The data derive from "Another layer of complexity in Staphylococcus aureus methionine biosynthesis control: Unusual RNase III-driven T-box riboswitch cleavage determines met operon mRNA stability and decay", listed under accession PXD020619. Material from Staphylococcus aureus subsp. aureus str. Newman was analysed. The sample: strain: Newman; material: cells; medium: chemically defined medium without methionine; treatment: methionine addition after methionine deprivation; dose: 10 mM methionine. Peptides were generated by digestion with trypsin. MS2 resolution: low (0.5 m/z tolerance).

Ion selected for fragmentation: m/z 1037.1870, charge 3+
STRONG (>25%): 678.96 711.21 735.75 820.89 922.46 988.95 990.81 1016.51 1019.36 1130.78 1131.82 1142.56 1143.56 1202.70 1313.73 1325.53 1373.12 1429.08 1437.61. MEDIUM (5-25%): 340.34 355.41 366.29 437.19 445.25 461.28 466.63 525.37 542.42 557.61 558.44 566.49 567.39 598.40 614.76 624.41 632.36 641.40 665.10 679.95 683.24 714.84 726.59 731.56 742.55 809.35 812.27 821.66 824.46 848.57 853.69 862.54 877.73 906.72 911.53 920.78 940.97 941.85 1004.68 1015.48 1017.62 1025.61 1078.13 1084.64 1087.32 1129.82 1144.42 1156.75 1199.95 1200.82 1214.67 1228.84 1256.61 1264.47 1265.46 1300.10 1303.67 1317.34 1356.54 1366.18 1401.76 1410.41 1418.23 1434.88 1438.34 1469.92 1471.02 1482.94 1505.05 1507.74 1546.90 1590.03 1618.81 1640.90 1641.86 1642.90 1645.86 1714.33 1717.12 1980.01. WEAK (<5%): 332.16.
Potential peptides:
* LEHQDR[Label:13C(6)15N(4)]IDIPELPEDAGSFLIIHQGEQ: very high
Calculated mass: 3108.5392 Da; Error: +0.0 ppm; Bonds covered: 13 of 26; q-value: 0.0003; Residues the ladder does not order: L1-H3, Q4-I9, P10-E11, P13-E14, D15-A16, G17-S18, Q24-E26
Fragment annotation:
461.28,y4
598.40,y5
711.21,y6
824.46,y7
1084.64,y9
1228.84,y11
1640.90,y15
820.89,y15(2+)
877.73,y16(2+)
1980.01,y18
990.81,y18(2+)
1366.18,y24(2+)
1130.78,b9
678.96,b11(2+)
1469.92,b12
735.75,b12(2+)
848.57,b14(2+)
1087.32,b19(2+)
1143.56,b20(2+)
1325.53,b23(2+)
988.95,b26(3+)
1004.68,b18-H2O(2+)
1078.13,b19-H2O(2+)
614.76,b10(2+) or y11(2+)
1131.82,b9 iso1
1471.02,b12 iso1
1641.86,y15 iso1